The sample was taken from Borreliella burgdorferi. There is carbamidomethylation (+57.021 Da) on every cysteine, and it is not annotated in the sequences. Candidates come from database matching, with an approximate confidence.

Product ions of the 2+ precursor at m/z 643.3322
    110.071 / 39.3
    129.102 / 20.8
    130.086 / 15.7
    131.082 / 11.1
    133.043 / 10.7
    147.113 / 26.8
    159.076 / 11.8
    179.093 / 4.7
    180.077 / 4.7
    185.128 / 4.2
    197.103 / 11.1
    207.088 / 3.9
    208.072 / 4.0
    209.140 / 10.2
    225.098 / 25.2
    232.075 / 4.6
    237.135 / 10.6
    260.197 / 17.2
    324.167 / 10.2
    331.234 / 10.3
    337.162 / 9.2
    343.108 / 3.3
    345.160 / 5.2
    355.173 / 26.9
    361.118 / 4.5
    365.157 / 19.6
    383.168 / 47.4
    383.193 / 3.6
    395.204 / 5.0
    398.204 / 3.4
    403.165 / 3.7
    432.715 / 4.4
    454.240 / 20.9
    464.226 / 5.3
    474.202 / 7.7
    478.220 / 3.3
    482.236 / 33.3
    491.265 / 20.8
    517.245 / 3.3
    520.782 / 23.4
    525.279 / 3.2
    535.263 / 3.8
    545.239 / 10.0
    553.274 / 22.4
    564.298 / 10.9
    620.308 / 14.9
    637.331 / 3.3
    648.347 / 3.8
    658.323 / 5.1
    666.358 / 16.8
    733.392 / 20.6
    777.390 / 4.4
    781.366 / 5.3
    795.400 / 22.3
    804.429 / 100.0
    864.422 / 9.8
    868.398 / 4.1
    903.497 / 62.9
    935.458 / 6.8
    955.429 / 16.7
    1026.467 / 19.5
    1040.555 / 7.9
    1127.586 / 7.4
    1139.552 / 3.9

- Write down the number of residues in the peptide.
  It contains 12 residues.

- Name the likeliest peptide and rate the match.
  SASHVALECALK [very strong, 99%]

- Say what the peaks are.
  m/z 110.071: Imm-H
m/z 129.102: y(1)-18
m/z 130.086: y(1)-17
m/z 131.082: a(2)
m/z 133.043: Imm-C(cam)
m/z 147.113: y(1)
m/z 159.076: b(2)
m/z 185.128: int. AL
m/z 197.103: int. SH-28
m/z 207.088: int. SH-18
m/z 209.140: int. HV-28
m/z 225.098: int. SH
m/z 232.075: int. CA
m/z 237.135: int. HV
m/z 260.197: y(2)
m/z 324.167: int. SHV
m/z 331.234: y(3)
m/z 343.108: int. ECA-18
m/z 345.160: int. CAL
m/z 355.173: a(4)
m/z 361.118: int. ECA
m/z 365.157: b(4)-18
m/z 383.168: b(4)
m/z 395.204: int. ASHV
m/z 398.204: b(8)(2+)
m/z 403.165: int. LEC
m/z 454.240: a(5)
m/z 464.226: b(5)-18
m/z 474.202: int. ALEC
m/z 478.220: b(9)(2+)
m/z 482.236: b(5)
m/z 491.265: y(4)
m/z 520.782: y(9)(2+)
m/z 525.279: a(6)
m/z 535.263: b(6)-18
m/z 553.274: b(6)
m/z 564.298: y(10)(2+)
m/z 620.308: y(5)
m/z 648.347: b(7)-18
m/z 666.358: b(7)
m/z 733.392: y(6)
m/z 777.390: b(8)-18
m/z 795.400: b(8)
m/z 804.429: y(7)
m/z 903.497: y(8)
m/z 955.429: b(9)
m/z 1026.467: b(10)
m/z 1040.555: y(9)
m/z 1127.586: y(10)
m/z 1139.552: b(11)

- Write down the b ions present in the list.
  b2, b4, b5, b6, b7, b8, b9, b10 and b11.

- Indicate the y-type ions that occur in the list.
  y1, y2, y3, y4, y5, y6, y7, y8, y9 and y10.

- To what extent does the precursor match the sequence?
  Using the theoretical m/z of 643.3321, one obtains an error of +0.2 ppm.